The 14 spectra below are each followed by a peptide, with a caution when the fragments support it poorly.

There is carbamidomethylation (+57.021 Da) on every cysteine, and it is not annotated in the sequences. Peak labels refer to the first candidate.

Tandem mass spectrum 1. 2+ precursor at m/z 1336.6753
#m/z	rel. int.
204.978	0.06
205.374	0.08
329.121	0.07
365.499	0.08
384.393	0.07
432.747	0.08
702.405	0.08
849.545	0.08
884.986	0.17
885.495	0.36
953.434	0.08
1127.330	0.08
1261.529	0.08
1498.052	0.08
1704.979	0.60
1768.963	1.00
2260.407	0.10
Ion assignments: 702.41 y6, 1768.96 y16, 884.99 y16++, 885.50 y8-NH3
Peptide: MELGWGTEPPLLGQM(ox)NTVVVEVTR
Assignment confidence: tentative

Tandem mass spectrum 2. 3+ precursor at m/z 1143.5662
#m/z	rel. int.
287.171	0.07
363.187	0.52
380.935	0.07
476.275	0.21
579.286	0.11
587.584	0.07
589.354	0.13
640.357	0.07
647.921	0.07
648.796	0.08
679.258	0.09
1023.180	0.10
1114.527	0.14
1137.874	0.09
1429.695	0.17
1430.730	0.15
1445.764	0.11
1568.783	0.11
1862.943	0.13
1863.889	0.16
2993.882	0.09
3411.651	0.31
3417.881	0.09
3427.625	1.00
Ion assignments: 363.19 y3, 476.28 y4, 589.35 y5, 1429.70 y12, 1445.76 b13, 1862.94 b17, 1137.87 precursor-NH3+++
Peptide: EVSEVTGRFDILVTMNAHSLDEMHQLISEK
Assignment confidence: tentative

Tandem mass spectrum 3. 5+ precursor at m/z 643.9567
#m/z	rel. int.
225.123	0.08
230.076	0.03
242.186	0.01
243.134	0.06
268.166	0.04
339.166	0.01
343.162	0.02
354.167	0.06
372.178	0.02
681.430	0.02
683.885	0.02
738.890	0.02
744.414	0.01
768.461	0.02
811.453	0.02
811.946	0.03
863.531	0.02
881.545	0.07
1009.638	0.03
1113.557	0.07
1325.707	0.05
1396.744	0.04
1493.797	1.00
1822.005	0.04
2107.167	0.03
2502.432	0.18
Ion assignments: 1113.56 y9, 1325.71 y11, 1396.74 y12, 1493.80 y13, 811.45 y14++, 1822.01 y16, 2107.17 y19, 2502.43 y23, 243.13 b2, 372.18 b3, 738.89 y13-NH3++, 225.12 b2-H2O, 354.17 b3-H2O, 230.08 internal ND, 242.19 internal LK, 268.17 internal PGL, 343.16 internal IND
Peptide: EIEINDPGLKTAISLKPAVLPNTFGRHER
Assignment confidence: fairly confident
Intensity explained: 88% | Protein: Small ribosomal subunit protein uS7 (rps7, A0A060HG35) | Position in protein: 19-47

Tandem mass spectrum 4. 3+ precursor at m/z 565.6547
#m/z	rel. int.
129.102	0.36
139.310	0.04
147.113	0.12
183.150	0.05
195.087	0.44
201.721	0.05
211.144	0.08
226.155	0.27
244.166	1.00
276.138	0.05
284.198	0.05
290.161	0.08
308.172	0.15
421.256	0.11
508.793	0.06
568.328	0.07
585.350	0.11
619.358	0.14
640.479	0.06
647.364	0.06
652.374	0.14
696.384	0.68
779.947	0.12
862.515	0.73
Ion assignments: 147.11 y1, 244.17 y2, 652.37 y6, 862.52 y8, 195.09 b2, 308.17 b3, 421.26 b4, 568.33 b5, 696.38 b6, 647.36 b11++, 129.10 y1-H2O, 226.16 y2-H2O, 290.16 b3-H2O, 183.15 internal PL-CO, 211.14 internal PL, 284.20 internal GIL, 619.36 internal PLIHSA
Peptide: HGILFQHPLIHSAPK
Assignment confidence: confident
Intensity explained: 90% | Protein: Putative pre-mRNA processing ribonucleoprotein, snoRNA-binding domain (NVIE_017460, A0A060HHE1) | Position in protein: 318-332

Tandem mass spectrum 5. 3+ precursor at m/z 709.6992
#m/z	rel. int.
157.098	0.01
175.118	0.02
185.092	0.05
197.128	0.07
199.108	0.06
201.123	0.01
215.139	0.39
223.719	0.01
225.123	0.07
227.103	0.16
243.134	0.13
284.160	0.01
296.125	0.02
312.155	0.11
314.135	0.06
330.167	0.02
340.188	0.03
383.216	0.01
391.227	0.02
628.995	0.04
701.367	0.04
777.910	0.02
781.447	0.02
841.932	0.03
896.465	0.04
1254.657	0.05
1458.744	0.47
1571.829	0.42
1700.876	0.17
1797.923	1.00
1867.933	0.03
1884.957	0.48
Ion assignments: 175.12 y1, 383.22 y3, 781.45 y6, 391.23 y6++, 896.47 y7, 1254.66 y10, 701.37 y11++, 1458.74 y12, 1571.83 y13, 1700.88 y14, 1797.92 y15, 1884.96 y16, 629.00 y16+++, 243.13 b2, 330.17 b3, 777.91 y13-NH3++, 841.93 y14-H2O++, 1867.93 y16-NH3, 225.12 b2-H2O, 312.16 b3-H2O, 215.14 a2, 157.10 internal SP-CO, 185.09 internal SP, 199.11 internal PE-CO, 201.12 internal LS, 227.10 internal PE, 296.13 internal SPE-H2O, 314.14 internal SPE, 340.19 internal PEL
Peptide: ELSPELGFTKEDRELHAR
Assignment confidence: confident
Intensity explained: 98% | Protein: Adenylyl-sulfate kinase (cysC, A0A060HMS6) | Position in protein: 52-69

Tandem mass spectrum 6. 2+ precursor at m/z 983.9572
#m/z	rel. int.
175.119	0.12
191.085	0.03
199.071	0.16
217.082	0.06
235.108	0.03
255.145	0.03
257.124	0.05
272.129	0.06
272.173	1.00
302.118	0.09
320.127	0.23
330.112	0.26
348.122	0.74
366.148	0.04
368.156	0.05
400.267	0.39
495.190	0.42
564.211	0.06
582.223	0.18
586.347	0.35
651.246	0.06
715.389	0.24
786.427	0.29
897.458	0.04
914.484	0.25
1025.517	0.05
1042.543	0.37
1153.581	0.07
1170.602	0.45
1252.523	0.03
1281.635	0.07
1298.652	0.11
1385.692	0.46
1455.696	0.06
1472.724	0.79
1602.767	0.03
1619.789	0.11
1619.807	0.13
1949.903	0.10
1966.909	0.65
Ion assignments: 175.12 y1, 272.17 y2, 400.27 y3, 586.35 y4, 715.39 y5, 786.43 y6, 914.48 y7, 1042.54 y8, 1170.60 y9, 1298.65 y10, 1385.69 y11, 1472.72 y12, 1619.79 y13, 217.08 b2, 348.12 b3, 495.19 b4, 582.22 b5, 1252.52 b11, 255.15 y2-NH3, 897.46 y7-NH3, 1025.52 y8-NH3, 1153.58 y9-NH3, 1281.64 y10-NH3, 1455.70 y12-NH3, 1602.77 y13-NH3, 199.07 b2-H2O, 330.11 b3-H2O, 564.21 b5-H2O, 651.25 b6-H2O, 320.13 a3, 1966.91 precursor, 235.11 internal FS, 257.12 internal QQ, 366.15 internal SMF
Peptide: (ac)-SSMFSSQQQQAEWKPR
Assignment confidence: confident
Intensity explained: 95% | Protein: Small ribosomal subunit protein uS5 (rps5p, A0A060HQ02) | Position in protein: 2-17

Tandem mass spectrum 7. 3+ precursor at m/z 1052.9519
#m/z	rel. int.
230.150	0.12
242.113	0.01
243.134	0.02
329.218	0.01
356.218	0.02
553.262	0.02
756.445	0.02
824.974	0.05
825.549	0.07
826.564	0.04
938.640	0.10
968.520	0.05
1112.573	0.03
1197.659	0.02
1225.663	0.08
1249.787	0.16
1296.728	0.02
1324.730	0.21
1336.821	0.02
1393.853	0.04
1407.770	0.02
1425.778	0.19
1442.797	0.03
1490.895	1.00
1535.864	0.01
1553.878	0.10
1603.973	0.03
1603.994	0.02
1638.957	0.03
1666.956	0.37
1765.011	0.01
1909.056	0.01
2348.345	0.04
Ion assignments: 825.55 y7, 938.64 y8, 1249.79 y11, 1336.82 y12, 1393.85 y13, 1490.90 y14, 1603.97 y15, 243.13 b2, 356.22 b3, 756.45 b6, 968.52 b8, 1112.57 b10, 1225.66 b11, 1324.73 b12, 1425.78 b13, 1553.88 b14, 1666.96 b15, 1407.77 b13-H2O, 1535.86 b14-H2O, 824.97 b15-H2O++, 1197.66 a11, 1296.73 a12, 1638.96 a15, 230.15 internal TK, 242.11 internal PGS, 329.22 internal VTK, 553.26 internal PGSPVD
Peptide: LELIMRPDGSIVTKIPGSPVDIPLITLIR
Assignment confidence: confident
Intensity explained: 95% | Protein: DNA-directed RNA polymerase subunit beta (rpoB, A0A060HG39) | Position in protein: 168-196

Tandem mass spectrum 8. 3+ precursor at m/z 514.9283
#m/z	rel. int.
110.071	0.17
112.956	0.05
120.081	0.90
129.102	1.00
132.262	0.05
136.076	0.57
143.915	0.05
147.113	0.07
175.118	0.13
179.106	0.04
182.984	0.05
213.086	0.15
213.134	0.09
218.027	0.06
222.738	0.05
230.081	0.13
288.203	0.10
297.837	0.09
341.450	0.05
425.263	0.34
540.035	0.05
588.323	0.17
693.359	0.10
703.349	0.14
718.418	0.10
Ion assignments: 175.12 y1, 288.20 y2, 425.26 y3, 213.13 y3++, 588.32 y4, 703.35 y5, 693.36 b7, 213.09 internal PD, 110.07 imm. H, 120.08 imm. F, 136.08 imm. Y
Peptide: (pyro)-QGLKPDAFDYHLR
Assignment confidence: confident
Intensity explained: 61% | Protein: Aspartate--tRNA(Asp/Asn) ligase (aspS2, A0A060HJF1) | Position in protein: 427-439

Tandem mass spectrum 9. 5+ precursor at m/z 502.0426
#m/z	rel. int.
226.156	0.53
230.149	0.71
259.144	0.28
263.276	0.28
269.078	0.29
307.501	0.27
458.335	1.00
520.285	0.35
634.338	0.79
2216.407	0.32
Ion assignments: 520.29 y4, 634.34 y5
Peptide: GAVNFHGGGYNNHTLFWNNMKK
Assignment confidence: tentative

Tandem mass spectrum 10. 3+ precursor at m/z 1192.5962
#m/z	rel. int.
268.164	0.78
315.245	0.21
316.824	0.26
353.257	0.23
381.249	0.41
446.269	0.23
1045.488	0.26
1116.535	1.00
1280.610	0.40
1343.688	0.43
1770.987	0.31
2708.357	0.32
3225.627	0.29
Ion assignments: 446.27 y4, 1045.49 y9, 1116.54 y10
Peptide: KDAVELLDRLDDSSLVLVDEAYADFSSYSLAR
Assignment confidence: tentative

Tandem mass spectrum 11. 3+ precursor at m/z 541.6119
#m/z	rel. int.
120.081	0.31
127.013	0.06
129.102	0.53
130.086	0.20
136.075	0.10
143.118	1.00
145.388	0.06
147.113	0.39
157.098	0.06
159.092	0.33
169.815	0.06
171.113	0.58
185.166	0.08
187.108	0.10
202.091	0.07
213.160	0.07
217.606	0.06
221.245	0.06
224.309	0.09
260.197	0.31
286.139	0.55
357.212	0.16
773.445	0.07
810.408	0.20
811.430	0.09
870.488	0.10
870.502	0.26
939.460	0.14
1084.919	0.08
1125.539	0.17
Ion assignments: 147.11 y1, 260.20 y2, 129.10 y1-H2O, 130.09 y1-NH3, 120.08 imm. F
Peptide: KVQDAIFACQDSLK
Assignment confidence: tentative

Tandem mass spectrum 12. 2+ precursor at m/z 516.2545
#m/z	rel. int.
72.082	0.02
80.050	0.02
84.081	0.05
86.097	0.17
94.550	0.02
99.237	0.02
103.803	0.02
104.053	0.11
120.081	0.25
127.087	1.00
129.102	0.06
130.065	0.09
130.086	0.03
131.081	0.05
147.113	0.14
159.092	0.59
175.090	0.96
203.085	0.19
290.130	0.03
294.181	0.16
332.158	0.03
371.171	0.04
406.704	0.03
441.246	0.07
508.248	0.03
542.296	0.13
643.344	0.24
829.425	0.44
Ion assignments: 147.11 y1, 294.18 y2, 441.25 y3, 542.30 y4, 643.34 y5, 829.43 y6, 203.09 b2, 129.10 y1-H2O, 130.09 y1-NH3, 406.70 y6-NH3++, 175.09 a2, 84.08 imm. K-NH3, 104.05 imm. M, 120.08 imm. F, 159.09 imm. W
Peptide: AMWTTFFK
Assignment confidence: confident
Intensity explained: 69% | Protein: Elongation factor 2 (fusA, A0A060HQK7) | Position in protein: 720-727

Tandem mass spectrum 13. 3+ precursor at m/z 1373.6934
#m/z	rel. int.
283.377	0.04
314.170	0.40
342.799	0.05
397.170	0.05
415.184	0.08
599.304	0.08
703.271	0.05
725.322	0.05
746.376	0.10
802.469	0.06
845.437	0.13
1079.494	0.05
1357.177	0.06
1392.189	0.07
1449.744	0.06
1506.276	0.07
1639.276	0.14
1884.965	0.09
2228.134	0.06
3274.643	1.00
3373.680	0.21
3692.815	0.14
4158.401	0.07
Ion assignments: 802.47 y7, 1392.19 y25++, 3274.64 y29, 3373.68 y30, 3692.82 y33, 314.17 b3, 599.30 b6, 746.38 b7, 845.44 b8, 415.18 internal ELGD
Peptide: ALELGDFVTYNLATTVLADEVKDEQHTEDVLNSLEVK
Assignment confidence: tentative

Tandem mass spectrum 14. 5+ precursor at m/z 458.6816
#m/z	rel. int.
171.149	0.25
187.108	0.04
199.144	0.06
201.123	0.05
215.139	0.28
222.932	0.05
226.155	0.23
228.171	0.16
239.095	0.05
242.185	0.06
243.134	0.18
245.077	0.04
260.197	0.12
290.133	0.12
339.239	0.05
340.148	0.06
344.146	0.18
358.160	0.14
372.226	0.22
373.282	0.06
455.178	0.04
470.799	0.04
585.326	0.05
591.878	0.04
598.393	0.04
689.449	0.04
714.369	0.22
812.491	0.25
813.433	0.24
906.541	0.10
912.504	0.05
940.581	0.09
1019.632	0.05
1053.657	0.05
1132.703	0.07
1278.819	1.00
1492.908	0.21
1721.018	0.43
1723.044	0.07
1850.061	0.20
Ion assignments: 260.20 y2, 373.28 y3, 812.49 y7, 940.58 y8, 470.80 y8++, 1053.66 y9, 1278.82 y11, 689.45 y12++, 1492.91 y13, 1721.02 y15, 1850.06 y16, 199.14 b2, 912.50 b8, 242.19 y2-H2O, 171.15 a2, 215.14 internal IE-CO, 226.16 internal PK, 228.17 internal VK, 243.13 internal IE, 245.08 internal ED, 339.24 internal PKI, 340.15 internal IED-H2O, 344.15 internal DID, 358.16 internal IED
Peptide: VVKIEDIDVPKIKPNEVLIK
Assignment confidence: confident
Intensity explained: 75% | Protein: Putative NAD-dependent alcohol dehydrogenase (adh4, A0A060HUC6) | Position in protein: 16-35

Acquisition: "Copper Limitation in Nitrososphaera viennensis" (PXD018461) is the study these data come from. Sample source (organism): Nitrososphaera viennensis EN76. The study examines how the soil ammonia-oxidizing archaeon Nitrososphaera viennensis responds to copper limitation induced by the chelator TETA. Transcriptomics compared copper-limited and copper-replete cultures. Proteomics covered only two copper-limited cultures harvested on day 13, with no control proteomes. Cleavage enzyme: trypsin. These spectra were measured on Q Exactive Plus. The software merged each recognised isotope cluster into one peak at charge 1.